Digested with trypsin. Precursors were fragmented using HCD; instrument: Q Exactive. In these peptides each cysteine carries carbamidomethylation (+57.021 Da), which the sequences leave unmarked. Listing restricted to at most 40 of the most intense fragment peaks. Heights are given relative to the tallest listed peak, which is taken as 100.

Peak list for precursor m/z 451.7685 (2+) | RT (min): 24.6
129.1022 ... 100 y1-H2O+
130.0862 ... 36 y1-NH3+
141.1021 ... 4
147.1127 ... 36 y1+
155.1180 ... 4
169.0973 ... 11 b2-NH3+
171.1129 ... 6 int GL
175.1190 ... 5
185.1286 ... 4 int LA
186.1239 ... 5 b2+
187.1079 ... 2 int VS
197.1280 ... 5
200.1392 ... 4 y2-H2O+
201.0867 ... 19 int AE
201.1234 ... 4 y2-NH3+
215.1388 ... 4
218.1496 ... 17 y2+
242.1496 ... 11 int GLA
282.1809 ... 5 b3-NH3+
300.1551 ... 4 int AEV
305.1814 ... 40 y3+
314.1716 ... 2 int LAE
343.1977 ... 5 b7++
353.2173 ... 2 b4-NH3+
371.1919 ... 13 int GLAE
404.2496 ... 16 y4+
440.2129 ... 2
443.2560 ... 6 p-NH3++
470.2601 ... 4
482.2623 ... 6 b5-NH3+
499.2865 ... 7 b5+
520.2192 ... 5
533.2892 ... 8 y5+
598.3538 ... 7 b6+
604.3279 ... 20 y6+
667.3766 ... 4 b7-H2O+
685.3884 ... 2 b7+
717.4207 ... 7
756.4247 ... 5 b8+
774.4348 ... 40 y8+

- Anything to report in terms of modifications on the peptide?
  The answer is no.

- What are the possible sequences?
  KGLAEVSAK (almost certain)

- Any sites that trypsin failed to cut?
  1, located after K1.